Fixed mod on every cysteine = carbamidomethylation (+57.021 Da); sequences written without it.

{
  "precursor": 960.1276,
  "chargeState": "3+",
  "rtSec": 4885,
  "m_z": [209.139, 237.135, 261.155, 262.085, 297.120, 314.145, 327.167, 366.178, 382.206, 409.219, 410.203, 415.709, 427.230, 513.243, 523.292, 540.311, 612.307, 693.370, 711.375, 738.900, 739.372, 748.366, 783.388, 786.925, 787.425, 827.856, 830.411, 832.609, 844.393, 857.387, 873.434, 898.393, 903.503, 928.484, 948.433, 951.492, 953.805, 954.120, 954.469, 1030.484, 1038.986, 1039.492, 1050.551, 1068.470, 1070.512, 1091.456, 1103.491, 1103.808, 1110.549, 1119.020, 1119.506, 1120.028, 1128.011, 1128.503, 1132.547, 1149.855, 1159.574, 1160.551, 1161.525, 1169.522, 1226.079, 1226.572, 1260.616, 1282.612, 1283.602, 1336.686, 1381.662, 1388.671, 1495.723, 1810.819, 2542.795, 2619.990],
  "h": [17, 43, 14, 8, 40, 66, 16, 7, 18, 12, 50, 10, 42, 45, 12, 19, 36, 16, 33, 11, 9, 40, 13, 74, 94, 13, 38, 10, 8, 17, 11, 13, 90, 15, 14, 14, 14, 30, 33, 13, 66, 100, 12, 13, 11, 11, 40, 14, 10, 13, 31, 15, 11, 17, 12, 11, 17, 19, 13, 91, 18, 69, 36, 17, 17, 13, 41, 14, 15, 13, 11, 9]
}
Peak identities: 261.155 -> y(2)+, 513.243 -> y(4)+, 612.307 -> y(5)+, 711.375 -> y(6)+, 1159.574 -> y(10)+, 1260.616 -> y(11)+, 1388.671 -> y(12)+, 1038.986 -> y(18)++, 1119.020 -> y(19)++, 1169.522 -> y(20)++, 1226.079 -> y(21)++, 1282.612 -> y(22)++, 314.145 -> b(3)+, 427.230 -> b(4)+, 540.311 -> b(5)+, 693.370 -> y(6)-H2O+, 1030.484 -> y(18)-NH3++, 297.120 -> b(3)-NH3+, 409.219 -> b(4)-H2O+, 410.203 -> b(4)-NH3+, 523.292 -> b(5)-NH3+, 783.388 -> b(7)-H2O+, 1050.551 -> b(10)-H2O+, 954.120 -> parent-NH3+++, 209.139 -> int VH-CO, 237.135 -> int VH, 262.085 -> int TC, 1039.492 -> y(18)++ isotope, 1226.572 -> y(21)++ isotope
First choice: QGQIITCPAVCNFQTGEYVVVHDNK at M+1
Match confidence: 0.90
Theoretical neutral mass: 2876.3585 Da
Protein match: Nucleolar protein 11 (NOL11, Q9H8H0)

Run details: The sample was obtained from Homo sapiens. Experimental condition: strain: U2OS; treatment: hydroxyurea; time: 2 h; extract: His10-SUMO-2 conjugate purification (denaturing). The protein sample was treated with trypsin for digestion. Fragmentation method: HCD.